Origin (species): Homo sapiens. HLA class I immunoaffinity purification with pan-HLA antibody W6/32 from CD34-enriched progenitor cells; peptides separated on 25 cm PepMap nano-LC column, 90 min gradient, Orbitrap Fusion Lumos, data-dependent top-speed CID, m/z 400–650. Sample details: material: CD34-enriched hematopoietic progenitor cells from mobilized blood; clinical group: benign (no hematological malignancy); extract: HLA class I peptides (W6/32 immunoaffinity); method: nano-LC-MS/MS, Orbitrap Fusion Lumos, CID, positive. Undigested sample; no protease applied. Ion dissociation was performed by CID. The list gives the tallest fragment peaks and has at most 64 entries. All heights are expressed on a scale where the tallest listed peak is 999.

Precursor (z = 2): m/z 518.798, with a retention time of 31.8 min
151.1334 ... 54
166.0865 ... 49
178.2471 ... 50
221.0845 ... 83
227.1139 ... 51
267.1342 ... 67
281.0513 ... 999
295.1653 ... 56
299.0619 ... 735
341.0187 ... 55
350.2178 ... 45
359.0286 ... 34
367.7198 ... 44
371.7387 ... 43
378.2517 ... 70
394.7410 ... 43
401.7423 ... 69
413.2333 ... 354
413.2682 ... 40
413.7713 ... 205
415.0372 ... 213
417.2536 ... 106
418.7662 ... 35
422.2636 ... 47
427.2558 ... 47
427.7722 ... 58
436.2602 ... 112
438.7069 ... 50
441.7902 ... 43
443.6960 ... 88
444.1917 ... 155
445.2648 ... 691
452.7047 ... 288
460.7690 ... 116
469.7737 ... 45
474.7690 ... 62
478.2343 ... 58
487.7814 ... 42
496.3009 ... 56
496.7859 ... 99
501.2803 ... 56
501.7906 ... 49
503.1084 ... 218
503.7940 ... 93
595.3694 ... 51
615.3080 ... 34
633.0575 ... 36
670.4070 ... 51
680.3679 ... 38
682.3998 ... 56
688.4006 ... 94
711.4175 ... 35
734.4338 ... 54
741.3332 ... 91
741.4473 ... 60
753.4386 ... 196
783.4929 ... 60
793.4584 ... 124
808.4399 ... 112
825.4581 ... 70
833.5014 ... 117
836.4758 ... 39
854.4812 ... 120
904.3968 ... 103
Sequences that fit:
#1 SRLRVSATF (prob. 90%)
Mods: none; Elemental formula: C45H77N15O13; Explained intensity: 13%; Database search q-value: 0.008; Neutral mass: 1035.581 Da
Fragment assignments:
166.0865	y1
227.1139	b2-NH3
267.1342	y2
350.2178	b6(2+)
427.2558	b8-H2O(2+)
436.2602	b8(2+)
496.3009	b4-NH3
595.3694	b5-NH3
680.3679	y6
682.3998	b6-NH3
753.4386	b7-NH3
793.4584	y7
854.4812	b8-NH3